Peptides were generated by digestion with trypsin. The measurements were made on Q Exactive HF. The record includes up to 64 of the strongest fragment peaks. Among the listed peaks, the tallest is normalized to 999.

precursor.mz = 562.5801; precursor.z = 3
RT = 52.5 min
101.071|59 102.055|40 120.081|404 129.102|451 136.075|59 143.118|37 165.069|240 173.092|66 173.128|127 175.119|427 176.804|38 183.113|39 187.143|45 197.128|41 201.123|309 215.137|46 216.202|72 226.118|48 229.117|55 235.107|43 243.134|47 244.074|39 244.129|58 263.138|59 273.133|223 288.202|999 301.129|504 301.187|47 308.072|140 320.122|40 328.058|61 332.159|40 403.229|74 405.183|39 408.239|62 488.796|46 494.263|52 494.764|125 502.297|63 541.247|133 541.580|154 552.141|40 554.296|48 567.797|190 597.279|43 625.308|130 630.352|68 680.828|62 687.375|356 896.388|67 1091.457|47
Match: M(ox)C(cam)EDFGDKGQVDLR, 0.99
Modifications: oxidation on M1 and carbamidomethylation on C2 | Formula: C68H108N20O26S2 | Calculated monoisotopic mass: 1684.7185 Da | Cleavages seen: 11 of 13 | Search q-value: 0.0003
What each peak is:
101.071|59 [immonium Q] 102.055|40 [immonium E] 120.081|404 [immonium F] 129.102|451 [unknown] 136.075|59 [unknown] 143.118|37 [unknown] 165.069|240 [unknown] 173.092|66 [unknown] 173.128|127 [unknown] 175.119|427 [y1] 176.804|38 [unknown] 183.113|39 [unknown] 187.143|45 [unknown] 197.128|41 [unknown] 201.123|309 [internal DL-CO] 215.137|46 [unknown] 216.202|72 [unknown] 226.118|48 [unknown] 229.117|55 [internal DL] 235.107|43 [unknown] 243.134|47 [unknown] 244.074|39 [b2-CH4SO] 244.129|58 [internal DK] 263.138|59 [unknown] 273.133|223 [unknown] 288.202|999 [y2] 301.129|504 [unknown] 301.187|47 [unknown] 308.072|140 [b2] 320.122|40 [internal DFG] 328.058|61 [unknown] 332.159|40 [unknown] 403.229|74 [y3] 405.183|39 [unknown] 408.239|62 [y7++] 488.796|46 [unknown] 494.263|52 [y9++] 494.764|125 [unknown] 502.297|63 [y4] 541.247|133 [precursor-CH4SO+++] 541.580|154 [precursor-CH4SO+++ iso1] 552.141|40 [b4] 554.296|48 [unknown] 567.797|190 [y10++] 597.279|43 [unknown] 625.308|130 [y11++] 630.352|68 [y5] 680.828|62 [y12-H2O++] 687.375|356 [y6] 896.388|67 [unknown] 1091.457|47 [unknown]